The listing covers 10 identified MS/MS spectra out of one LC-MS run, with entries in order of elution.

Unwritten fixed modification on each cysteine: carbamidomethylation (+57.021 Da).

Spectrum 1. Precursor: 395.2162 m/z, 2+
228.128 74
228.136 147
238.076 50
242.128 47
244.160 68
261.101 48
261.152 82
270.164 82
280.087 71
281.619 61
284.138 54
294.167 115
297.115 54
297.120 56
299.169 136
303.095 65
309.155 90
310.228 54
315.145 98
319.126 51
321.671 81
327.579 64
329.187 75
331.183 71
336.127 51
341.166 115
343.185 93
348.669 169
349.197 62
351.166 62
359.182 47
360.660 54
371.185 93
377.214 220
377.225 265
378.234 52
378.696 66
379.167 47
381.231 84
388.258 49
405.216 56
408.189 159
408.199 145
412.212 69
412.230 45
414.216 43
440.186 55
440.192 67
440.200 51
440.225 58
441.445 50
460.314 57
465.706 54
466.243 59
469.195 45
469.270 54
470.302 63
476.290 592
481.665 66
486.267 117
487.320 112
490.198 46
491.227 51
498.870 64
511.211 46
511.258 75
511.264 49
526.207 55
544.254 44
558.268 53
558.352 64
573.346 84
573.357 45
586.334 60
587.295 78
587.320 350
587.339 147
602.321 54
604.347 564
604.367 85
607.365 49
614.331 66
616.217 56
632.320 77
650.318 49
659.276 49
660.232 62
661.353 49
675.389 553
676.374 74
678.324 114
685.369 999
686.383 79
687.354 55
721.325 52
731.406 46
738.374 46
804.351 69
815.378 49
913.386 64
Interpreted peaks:
* 377.225 = y3
* 476.290 = y4
* 604.347 = y5
* 675.389 = y6
* 544.254 = b5
* 587.320 = y5-NH3
* 294.167 = y5-NH3++
* 297.120 = b3-NH3
* 299.169 = internal AQV
Best candidate: NAQVMVK
Conf.: 95%
Alternatives: nothing close
Precursor mass error: -4.6 ppm; Share of listed intensity explained: 27%; Taxon: Candidatus Lokiarchaeum; Measured neutral mass: 788.418 Da

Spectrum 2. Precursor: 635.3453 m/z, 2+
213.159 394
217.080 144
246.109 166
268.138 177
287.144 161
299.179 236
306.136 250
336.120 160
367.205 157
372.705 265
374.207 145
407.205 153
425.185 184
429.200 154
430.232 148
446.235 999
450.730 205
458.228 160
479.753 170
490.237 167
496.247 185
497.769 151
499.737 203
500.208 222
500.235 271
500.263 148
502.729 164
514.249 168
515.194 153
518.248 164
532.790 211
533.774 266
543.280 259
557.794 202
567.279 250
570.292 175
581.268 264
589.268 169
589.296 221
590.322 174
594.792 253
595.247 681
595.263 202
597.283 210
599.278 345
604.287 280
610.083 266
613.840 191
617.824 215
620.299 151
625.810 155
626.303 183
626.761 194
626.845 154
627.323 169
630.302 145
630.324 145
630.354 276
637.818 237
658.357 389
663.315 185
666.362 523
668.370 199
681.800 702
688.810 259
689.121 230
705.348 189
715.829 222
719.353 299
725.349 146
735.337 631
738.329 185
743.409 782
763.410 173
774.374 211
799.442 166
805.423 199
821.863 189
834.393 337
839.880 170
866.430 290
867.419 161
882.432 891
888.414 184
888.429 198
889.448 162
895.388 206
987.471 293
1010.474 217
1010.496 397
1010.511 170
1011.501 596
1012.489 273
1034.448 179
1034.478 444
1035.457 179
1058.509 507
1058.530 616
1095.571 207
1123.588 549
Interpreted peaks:
* 268.138 = b2
* 367.205 = b3
* 567.279 = b5
* 666.362 = b6
* 882.432 = b8
* 1010.496 = b9
* 1123.588 = b10
Best candidate: (-17.03)-QRVAEVTDQIK
Conf.: 90%
Alternatives: nothing close
Precursor mass error: +2.8 ppm; Share of listed intensity explained: 11%; Taxon: Candidatus Lokiarchaeum; Measured neutral mass: 1268.676 Da

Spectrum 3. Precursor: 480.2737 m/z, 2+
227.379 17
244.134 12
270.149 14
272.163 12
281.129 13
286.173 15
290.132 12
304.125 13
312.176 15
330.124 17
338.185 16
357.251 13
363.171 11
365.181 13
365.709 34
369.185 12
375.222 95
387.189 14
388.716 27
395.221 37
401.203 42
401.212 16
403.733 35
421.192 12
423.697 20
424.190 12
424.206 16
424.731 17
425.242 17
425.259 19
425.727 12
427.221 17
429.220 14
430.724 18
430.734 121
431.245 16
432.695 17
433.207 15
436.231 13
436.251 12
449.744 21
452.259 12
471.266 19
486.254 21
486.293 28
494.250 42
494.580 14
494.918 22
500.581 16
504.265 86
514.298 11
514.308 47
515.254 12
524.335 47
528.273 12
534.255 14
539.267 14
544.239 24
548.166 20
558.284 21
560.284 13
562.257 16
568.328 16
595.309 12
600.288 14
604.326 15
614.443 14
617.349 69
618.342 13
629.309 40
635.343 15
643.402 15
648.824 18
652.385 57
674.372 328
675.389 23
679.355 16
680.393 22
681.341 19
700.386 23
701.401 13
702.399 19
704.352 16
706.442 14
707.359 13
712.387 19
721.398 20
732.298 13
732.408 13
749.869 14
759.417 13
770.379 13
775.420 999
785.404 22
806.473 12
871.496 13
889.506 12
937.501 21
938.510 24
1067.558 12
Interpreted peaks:
* 375.222 = y3
* 504.265 = y4
* 617.349 = y5
* 674.372 = y6
* 775.420 = y7
* 286.173 = b3
* 244.134 = y2-H2O
* 486.254 = y4-H2O
* 680.393 = b7-H2O
* 471.266 = precursor-H2O++
* 401.203 = internal TGIE
Best candidate: AITGIEIDK
Conf.: 99%
Alternatives: nothing close
Precursor mass error: -0.7 ppm; Share of listed intensity explained: 50%; Taxon: Candidatus Lokiarchaeum; Measured neutral mass: 958.533 Da

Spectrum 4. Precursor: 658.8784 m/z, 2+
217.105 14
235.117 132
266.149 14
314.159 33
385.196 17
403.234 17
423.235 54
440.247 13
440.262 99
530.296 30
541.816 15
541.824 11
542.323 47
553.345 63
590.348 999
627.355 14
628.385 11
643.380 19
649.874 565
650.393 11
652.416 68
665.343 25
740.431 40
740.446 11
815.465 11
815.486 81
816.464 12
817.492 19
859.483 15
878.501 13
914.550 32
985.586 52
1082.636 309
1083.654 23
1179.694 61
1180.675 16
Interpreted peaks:
* 440.262 = y4
* 553.345 = y5
* 652.416 = y6
* 815.486 = y7
* 914.550 = y8
* 985.586 = y9
* 1082.636 = y10
* 541.824 = y10++
* 1179.694 = y11
* 590.348 = y11++
* 235.117 = b2
* 665.343 = b6
* 423.235 = y4-NH3
* 314.159 = b3-H2O
* 385.196 = b4-H2O
* 859.483 = b8-H2O
* 649.874 = precursor-H2O++
* 266.149 = internal PPA
* 530.296 = internal PAVYV
* 627.355 = internal PPAVYV
* 643.380 = internal PAVYVL
Best candidate: HPPAVYVLPPAR
Conf.: 99%
Alternatives: nothing close
Precursor mass error: +1.6 ppm; Share of listed intensity explained: 91%; Measured neutral mass: 1315.742 Da

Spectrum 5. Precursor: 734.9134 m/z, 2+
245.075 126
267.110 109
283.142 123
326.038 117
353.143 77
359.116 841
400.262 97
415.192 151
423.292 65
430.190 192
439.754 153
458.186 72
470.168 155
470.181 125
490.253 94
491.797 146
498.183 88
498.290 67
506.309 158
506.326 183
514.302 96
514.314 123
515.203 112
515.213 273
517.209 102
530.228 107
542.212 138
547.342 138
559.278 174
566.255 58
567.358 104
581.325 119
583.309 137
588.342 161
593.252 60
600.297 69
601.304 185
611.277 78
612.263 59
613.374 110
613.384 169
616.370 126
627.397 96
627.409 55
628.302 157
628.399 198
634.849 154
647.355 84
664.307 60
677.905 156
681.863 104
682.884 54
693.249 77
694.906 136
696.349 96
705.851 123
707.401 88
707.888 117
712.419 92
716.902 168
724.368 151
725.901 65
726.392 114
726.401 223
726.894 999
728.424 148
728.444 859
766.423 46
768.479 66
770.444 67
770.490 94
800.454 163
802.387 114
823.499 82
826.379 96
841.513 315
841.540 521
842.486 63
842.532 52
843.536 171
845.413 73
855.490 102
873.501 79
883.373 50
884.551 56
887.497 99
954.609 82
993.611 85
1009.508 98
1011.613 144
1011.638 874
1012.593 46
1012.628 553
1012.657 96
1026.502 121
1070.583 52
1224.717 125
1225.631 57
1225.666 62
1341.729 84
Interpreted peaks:
* 400.262 = y3
* 514.314 = y4
* 627.397 = y5
* 728.444 = y6
* 841.513 = y7
* 954.609 = y8
* 1011.638 = y9
* 506.326 = y9++
* 245.075 = b2
* 359.116 = b3
* 458.186 = b4
* 515.213 = b5
* 628.302 = b6
* 1225.666 = b11
* 823.499 = y7-H2O
* 993.611 = y9-H2O
* 547.342 = y10-NH3++
* 498.183 = b5-NH3
* 611.277 = b6-NH3
* 600.297 = a6
* 725.901 = precursor-H2O++
* 726.392 = precursor-NH3++
Best candidate: DENVGILTINRPK
Conf.: 99%
Alternatives: nothing close
Precursor mass error: +5.2 ppm; Share of listed intensity explained: 32%; Taxon: Candidatus Lokiarchaeum; Measured neutral mass: 1467.812 Da

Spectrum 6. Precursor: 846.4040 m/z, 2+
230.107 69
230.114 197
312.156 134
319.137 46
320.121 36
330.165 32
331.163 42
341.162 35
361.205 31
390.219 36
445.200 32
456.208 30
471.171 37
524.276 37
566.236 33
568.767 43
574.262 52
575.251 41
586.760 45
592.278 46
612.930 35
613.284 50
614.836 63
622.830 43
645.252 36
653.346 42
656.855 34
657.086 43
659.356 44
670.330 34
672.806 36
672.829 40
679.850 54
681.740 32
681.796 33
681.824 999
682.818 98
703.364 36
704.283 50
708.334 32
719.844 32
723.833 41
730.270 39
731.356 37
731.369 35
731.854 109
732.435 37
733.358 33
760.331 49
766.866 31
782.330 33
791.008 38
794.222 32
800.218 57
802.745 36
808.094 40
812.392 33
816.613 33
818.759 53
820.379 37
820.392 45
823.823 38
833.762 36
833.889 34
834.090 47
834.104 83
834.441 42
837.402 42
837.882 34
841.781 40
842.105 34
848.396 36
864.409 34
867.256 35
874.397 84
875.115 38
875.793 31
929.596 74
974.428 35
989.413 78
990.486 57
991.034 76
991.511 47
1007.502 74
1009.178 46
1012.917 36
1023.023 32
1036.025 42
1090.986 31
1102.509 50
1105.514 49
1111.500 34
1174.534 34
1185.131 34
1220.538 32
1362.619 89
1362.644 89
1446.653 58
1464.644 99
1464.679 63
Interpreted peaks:
* 732.435 = y6
* 1007.502 = y8
* 568.767 = y9++
* 1362.644 = y11
* 681.824 = y11++
* 731.356 = y12++
* 330.165 = b3
* 990.486 = y8-NH3
* 672.829 = y11-H2O++
* 312.156 = b3-H2O
* 782.330 = b7-H2O
* 837.402 = precursor-H2O++
* 837.882 = precursor-NH3++
* 471.171 = internal PEED
* 730.270 = internal PEEDCV
Best candidate: ETVPEEDCVIMITR
Conf.: 90%
Alternatives: nothing close
Precursor mass error: +1.7 ppm; Share of listed intensity explained: 30%; Taxon: Candidatus Lokiarchaeum; Measured neutral mass: 1690.793 Da

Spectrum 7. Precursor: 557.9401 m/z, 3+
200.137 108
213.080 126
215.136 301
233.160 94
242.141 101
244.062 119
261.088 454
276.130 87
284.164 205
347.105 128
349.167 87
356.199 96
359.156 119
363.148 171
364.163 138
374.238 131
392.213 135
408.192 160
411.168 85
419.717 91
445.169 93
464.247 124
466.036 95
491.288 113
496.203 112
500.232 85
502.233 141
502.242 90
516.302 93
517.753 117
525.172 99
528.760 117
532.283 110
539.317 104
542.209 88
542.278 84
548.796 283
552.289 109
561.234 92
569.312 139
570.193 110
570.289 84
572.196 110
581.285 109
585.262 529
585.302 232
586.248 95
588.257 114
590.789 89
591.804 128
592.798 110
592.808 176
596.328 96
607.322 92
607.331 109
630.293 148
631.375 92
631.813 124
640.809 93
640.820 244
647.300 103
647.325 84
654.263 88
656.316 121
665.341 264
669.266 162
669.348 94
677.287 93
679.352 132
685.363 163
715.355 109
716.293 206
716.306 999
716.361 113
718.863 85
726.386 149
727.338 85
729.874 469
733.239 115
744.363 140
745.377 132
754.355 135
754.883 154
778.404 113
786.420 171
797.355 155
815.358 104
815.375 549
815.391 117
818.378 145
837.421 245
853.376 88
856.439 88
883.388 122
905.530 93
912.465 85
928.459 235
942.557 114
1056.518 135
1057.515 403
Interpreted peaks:
* 585.262 = y5
* 716.306 = y6
* 815.375 = y7
* 408.192 = y7++
* 928.459 = y8
* 1056.518 = y10
* 528.760 = y10++
* 585.302 = y11++
* 715.355 = y13++
* 744.363 = b7
* 797.355 = y7-H2O
* 640.820 = y12-H2O++
* 754.355 = b14-H2O++
* 215.136 = a2
Best candidate: EIMEIGAIVMDDAHK
Conf.: 99%
Alternatives: nothing close
Precursor mass error: -1.4 ppm; Share of listed intensity explained: 26%; Taxon: Candidatus Lokiarchaeum; Measured neutral mass: 1670.798 Da

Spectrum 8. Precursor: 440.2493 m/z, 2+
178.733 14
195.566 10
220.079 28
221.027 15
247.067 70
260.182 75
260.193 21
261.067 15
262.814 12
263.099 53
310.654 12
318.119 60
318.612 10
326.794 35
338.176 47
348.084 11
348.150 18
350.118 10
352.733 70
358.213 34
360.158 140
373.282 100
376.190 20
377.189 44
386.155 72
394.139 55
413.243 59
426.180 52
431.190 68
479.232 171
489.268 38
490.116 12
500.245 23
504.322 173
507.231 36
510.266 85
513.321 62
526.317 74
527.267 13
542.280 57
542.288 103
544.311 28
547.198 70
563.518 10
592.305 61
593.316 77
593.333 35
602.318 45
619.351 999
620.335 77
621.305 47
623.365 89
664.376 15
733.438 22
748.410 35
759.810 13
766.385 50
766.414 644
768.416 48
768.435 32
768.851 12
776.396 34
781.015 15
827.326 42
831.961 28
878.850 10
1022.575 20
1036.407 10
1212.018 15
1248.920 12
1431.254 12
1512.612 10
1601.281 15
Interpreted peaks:
* 260.193 = y2
* 373.282 = y3
* 504.322 = y4
* 619.351 = y5
* 766.414 = y6
* 376.190 = b3
* 507.231 = b4
* 602.318 = y5-NH3
* 748.410 = y6-H2O
* 479.232 = a4
* 360.158 = internal DML
Best candidate: LFDMLLK
Conf.: 95%
Alternatives: nothing close
Precursor mass error: -10.8 ppm; Share of listed intensity explained: 51%; Taxon: Candidatus Lokiarchaeum; Measured neutral mass: 878.484 Da

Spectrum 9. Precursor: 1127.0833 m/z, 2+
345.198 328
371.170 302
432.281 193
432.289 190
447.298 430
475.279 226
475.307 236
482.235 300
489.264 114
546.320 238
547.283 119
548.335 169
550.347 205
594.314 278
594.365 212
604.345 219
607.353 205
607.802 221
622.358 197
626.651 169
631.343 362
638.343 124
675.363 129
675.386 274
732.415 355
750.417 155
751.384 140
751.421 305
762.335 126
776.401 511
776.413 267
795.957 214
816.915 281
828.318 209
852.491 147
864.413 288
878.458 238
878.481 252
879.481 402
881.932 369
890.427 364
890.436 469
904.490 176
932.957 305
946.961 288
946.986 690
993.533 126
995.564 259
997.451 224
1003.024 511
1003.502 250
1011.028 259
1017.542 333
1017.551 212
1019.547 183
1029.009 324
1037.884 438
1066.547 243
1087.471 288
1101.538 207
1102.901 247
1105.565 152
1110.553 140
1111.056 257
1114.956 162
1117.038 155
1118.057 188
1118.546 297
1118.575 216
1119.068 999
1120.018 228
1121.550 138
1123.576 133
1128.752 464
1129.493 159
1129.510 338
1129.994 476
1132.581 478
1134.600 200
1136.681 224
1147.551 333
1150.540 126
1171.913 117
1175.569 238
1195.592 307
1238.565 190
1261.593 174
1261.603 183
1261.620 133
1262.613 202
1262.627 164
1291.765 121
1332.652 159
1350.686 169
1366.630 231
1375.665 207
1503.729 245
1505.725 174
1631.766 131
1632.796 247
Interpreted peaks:
* 432.281 = y4
* 546.320 = y5
* 675.363 = y6
* 776.413 = y7
* 1017.551 = y9
* 1132.581 = y10
* 1261.620 = y11
* 1375.665 = y12
* 1503.729 = y13
* 1631.766 = y14
* 1003.024 = y17++
* 622.358 = b5
* 750.417 = b6
* 878.481 = b7
* 1121.550 = b9
* 604.345 = b5-H2O
* 732.415 = b6-H2O
* 1332.652 = b11-NH3
* 594.365 = a5
* 1118.057 = precursor-H2O++
* 1118.546 = precursor-NH3++
* 1262.627 = y11 M+1
Best candidate: FTLLFQQNEDLQTENTALK
Conf.: 99%
Alternatives: nothing close
Precursor mass error: +8.7 ppm; Share of listed intensity explained: 20%; Taxon: Candidatus Lokiarchaeum; Measured neutral mass: 2252.152 Da

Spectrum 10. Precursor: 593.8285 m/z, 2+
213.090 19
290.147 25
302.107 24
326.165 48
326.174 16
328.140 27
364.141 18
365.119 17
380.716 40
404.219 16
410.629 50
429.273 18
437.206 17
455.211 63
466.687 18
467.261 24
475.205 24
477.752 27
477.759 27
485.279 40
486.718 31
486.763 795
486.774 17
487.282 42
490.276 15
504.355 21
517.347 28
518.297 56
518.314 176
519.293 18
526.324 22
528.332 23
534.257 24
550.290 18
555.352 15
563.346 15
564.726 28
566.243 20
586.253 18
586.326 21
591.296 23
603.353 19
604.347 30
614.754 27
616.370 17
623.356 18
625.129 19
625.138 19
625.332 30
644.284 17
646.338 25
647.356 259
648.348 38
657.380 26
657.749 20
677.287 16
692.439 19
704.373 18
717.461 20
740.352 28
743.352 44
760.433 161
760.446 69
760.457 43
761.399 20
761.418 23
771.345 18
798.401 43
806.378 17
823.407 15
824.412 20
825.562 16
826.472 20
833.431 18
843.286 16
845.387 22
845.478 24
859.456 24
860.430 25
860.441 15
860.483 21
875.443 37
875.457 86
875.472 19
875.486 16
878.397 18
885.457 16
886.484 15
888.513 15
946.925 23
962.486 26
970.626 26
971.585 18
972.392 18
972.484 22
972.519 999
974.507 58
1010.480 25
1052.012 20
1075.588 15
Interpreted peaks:
* 518.314 = y4
* 647.356 = y5
* 760.433 = y6
* 380.716 = y6++
* 875.472 = y7
* 972.519 = y8
* 486.763 = y8++
* 477.759 = y8-H2O++
* 455.211 = internal PDLE
* 586.253 = internal PDLEM
Best candidate: TIPDLEMVLR
Conf.: 98%
Alternatives: nothing close
Precursor mass error: -0.3 ppm; Share of listed intensity explained: 53%; Taxon: Candidatus Lokiarchaeum; Measured neutral mass: 1185.642 Da

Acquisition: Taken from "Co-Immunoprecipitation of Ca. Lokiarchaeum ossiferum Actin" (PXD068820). The biological material was derived from Candidatus Lokiarchaeum ossiferum. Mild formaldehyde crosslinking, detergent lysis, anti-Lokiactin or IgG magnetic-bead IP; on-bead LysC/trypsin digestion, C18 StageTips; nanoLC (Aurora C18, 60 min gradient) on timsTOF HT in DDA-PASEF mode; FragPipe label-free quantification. The sample: material: formaldehyde-crosslinked cell lysate; treatment: anti-Lokiactin antibody pull-down; extract: immunoprecipitation, on-bead digest. Digestion was done with trypsin. MS instrument: timsTOF HT.